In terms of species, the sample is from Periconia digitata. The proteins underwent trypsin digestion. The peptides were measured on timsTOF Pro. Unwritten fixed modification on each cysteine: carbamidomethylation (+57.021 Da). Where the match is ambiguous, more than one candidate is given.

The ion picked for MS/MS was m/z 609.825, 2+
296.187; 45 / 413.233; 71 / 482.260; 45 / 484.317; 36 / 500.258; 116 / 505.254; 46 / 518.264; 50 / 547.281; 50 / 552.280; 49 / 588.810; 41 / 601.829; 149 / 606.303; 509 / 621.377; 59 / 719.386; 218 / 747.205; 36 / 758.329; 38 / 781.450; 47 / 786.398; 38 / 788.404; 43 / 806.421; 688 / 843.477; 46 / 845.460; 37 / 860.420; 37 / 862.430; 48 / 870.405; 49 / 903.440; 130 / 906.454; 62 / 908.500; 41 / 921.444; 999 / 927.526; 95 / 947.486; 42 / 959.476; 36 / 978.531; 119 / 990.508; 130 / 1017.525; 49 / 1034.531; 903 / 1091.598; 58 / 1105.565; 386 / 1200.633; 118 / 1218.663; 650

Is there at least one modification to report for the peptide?
No.

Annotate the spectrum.
413.233 → b4
482.260 → b5-H2O
500.258 → b5
505.254 → y5
606.303 → y6
719.386 → y7
788.404 → y8-H2O
806.421 → y8
903.440 → y9-H2O
921.444 → y9
1034.531 → y10
1105.565 → y11

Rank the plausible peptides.
1. LALDSLTTEGAK (near certain, 99%)

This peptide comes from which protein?
Pre-rrna processing protein (PDIGIT_LOCUS11727, A0A9W4UPV3), residues 131 to 142.

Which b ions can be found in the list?
b4 and b5.

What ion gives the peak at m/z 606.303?
The peak at m/z 606.303 belongs to y6, i.e. the last 6 residues (TTEGAK), charge 1+.